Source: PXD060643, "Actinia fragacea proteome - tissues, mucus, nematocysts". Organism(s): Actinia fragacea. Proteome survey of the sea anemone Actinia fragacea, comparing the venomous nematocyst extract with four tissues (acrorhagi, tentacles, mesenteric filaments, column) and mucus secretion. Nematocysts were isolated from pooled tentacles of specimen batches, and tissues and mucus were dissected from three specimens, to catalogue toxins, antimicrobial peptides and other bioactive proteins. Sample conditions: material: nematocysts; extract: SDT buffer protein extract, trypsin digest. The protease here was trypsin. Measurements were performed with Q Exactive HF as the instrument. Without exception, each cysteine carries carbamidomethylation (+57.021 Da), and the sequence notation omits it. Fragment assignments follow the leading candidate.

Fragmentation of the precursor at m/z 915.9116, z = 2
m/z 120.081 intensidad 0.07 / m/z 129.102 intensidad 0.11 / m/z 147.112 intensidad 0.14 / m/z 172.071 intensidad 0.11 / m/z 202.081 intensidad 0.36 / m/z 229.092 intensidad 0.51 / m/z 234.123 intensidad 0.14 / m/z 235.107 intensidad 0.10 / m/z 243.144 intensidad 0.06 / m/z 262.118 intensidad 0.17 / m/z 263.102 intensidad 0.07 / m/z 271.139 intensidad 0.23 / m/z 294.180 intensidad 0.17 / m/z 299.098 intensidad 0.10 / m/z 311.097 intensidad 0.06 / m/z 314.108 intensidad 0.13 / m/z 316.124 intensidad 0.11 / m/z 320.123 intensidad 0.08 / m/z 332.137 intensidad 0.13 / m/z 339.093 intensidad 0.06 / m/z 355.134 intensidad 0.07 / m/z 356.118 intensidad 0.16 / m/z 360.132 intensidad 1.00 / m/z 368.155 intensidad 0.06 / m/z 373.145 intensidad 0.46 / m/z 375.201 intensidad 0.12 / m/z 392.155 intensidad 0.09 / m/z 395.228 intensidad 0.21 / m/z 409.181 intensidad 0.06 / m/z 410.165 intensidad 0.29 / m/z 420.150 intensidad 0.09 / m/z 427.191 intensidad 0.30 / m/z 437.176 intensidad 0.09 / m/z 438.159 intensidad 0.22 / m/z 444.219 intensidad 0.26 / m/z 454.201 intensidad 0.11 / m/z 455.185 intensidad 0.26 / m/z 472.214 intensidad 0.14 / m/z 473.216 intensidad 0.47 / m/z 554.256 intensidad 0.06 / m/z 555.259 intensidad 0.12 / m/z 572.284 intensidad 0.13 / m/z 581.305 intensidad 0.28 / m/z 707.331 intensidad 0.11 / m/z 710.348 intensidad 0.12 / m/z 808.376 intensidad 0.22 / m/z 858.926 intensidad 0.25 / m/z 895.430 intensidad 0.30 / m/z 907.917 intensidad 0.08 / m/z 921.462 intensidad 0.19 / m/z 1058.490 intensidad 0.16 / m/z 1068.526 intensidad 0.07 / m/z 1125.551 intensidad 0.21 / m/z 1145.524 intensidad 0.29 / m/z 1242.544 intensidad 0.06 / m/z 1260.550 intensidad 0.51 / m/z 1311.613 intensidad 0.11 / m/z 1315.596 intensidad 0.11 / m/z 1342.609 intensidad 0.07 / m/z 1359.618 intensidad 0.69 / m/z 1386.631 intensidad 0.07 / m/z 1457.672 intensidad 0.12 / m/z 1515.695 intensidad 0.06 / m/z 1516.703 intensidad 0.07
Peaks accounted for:
147.11  y(1)
294.18  y(2)
395.23  y(3)
581.31  y(4)
710.35  y(5)
895.43  y(7)
1058.49  y(8)
1145.52  y(9)
1260.55  y(10)
1359.62  y(11)
1515.70  y(13)
202.08  b(2)
316.12  b(3)
373.15  b(4)
472.21  b(5)
129.10  y(1)-H2O
1242.54  y(10)-H2O
299.10  b(3)-NH3
355.13  b(4)-H2O
356.12  b(4)-NH3
454.20  b(5)-H2O
455.19  b(5)-NH3
554.26  b(6)-NH3
444.22  a(5)
172.07  internal NG
229.09  internal NN
271.14  internal NGV
120.08  immonium F
1516.70  y(13) isotope
Candidate peptides:
1. SNNGVVDSYGQEWTFK, probability 90%
Mods: none; Chemical formula: C81H115N21O28; Precursor error: -7.3 ppm; Intensity explained: 52%; Residues the ladder does not order: S1-N2, G10-Q11